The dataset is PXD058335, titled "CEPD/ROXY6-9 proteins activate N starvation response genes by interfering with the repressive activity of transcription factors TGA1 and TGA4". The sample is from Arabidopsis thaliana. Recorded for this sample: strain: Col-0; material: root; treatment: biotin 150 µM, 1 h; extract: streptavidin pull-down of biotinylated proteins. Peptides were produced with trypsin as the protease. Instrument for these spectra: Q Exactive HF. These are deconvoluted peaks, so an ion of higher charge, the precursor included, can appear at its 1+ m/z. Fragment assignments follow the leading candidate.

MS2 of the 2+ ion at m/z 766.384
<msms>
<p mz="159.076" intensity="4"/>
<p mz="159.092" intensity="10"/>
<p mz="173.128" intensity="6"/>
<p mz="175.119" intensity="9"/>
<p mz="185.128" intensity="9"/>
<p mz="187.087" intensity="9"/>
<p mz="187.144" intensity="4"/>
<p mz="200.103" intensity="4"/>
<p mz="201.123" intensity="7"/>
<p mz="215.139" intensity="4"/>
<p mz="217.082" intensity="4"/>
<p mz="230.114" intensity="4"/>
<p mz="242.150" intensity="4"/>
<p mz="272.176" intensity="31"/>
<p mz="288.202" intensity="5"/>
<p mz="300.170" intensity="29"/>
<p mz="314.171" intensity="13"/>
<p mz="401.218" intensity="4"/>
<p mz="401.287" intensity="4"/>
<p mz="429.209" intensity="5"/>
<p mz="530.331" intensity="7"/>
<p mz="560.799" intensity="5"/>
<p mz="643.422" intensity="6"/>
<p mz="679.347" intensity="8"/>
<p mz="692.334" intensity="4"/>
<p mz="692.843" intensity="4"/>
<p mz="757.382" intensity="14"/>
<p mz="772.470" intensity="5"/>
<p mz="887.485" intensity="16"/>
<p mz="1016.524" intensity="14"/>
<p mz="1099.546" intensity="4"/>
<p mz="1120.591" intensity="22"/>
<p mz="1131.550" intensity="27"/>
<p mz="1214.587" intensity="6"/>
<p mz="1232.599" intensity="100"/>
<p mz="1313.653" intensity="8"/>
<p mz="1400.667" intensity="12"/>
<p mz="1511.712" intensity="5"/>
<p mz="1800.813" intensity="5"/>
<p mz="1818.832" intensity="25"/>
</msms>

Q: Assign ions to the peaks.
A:
m/z 175.119: y1 +R
m/z 288.202: y2 +L
m/z 401.287: y3 +L
m/z 530.331: y4 +E
m/z 643.422: y5 +I
m/z 887.485: y7 +DE
m/z 1016.524: y8 +E
m/z 1131.550: y9 +D
m/z 1232.599: y10 +T
m/z 300.170: b2 +LW
m/z 401.218: b3 +T
m/z 1214.587: y10-H2O
m/z 1400.667: y11-H2O
m/z 272.176: a2
m/z 757.382: prec-H2O^2+
m/z 217.082: internal-TD
m/z 159.092: imm. W

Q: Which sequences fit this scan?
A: LWTDEDEIELLR (99%)

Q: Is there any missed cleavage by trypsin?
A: Missed sites: 0.

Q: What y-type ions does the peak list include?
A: y1, y2, y3, y4, y5, y7, y8, y9 and y10.

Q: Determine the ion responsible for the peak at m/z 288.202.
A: The ion y2 gives the peak at m/z 288.202; it corresponds to the last 2 residues (LR), charge 1+.